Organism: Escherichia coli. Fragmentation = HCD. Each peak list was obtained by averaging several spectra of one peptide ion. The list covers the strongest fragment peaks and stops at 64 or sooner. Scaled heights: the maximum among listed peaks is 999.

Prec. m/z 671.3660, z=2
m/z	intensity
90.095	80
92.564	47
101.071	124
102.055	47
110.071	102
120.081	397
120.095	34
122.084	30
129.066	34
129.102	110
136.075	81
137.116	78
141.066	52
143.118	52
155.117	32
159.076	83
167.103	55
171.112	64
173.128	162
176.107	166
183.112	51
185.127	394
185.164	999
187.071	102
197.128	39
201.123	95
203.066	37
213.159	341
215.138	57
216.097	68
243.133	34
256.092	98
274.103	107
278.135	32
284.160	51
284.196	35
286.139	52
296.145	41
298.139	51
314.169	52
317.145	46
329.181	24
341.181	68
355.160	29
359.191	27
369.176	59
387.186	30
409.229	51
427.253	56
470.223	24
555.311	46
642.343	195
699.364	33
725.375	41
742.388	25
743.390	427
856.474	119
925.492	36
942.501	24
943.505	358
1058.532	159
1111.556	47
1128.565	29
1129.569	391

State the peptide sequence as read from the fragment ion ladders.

The 2+ precursor at m/z 671.3660 corresponds to a neutral mass of 1340.717 Da.

The y series goes from the C-terminus, and its starting value is water plus a proton (19.018):
y1 185.127: +166.109 = R(+10.01)
y2 314.169: +129.042 = E
y3 427.253: +113.084 = L/I
y4 555.311: +128.058 = Q
y5 642.343: +87.032 = S
y6 743.390: +101.047 = T
y7 856.474: +113.084 = L/I
y8 943.505: +87.031 = S
y9 1058.532: +115.027 = D
y10 1129.569: +71.037 = A
From the last y ion up to MH+: 212.16 = a gap (could be L/I + V, in either order)

b ladder (N-terminus first), start = proton (1.007):
b2 213.159: +212.152 = a gap (could be L/I + V, in either order)
b3 284.196: +71.037 = A

What the steps support is <gap 212.152>ADSLTSQLER(+10); they leave the rest open. L is written for L/I.

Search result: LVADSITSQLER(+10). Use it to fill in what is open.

The gap of 212.152 is LV, calculated 212.152.
The whole peptide comes to 1340.718 Da, against 1340.717 measured.

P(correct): 0.99
Fragment matches: 185.127 is y(1), 314.169 is y(2), 427.253 is y(3), 555.311 is y(4), 642.343 is y(5), 743.390 is y(6), 856.474 is y(7), 943.505 is y(8), 1058.532 is y(9), 1129.569 is y(10), 213.159 is b(2), 284.196 is b(3), 725.375 is y(6)-18, 925.492 is y(8)-18, 1111.556 is y(10)-18, 185.164 is a(2), 143.118 is int(VA-28), 159.076 is int(AD-28), 171.112 is int(VA), 173.128 is int(SI-28), 183.112 is int(SI-18), 187.071 is int(AD), 197.128 is int(IT-18), 201.123 is int(SI), 203.066 is int(DS), 215.138 is int(IT), 216.097 is int(SQ), 243.133 is int(LE), 256.092 is int(ADS-18), 274.103 is int(ADS), 286.139 is int(VAD), 317.145 is int(TSQ), 329.181 is int(SQL), 387.186 is int(ADSI), 101.071 is immonium Q, 102.055 is immonium E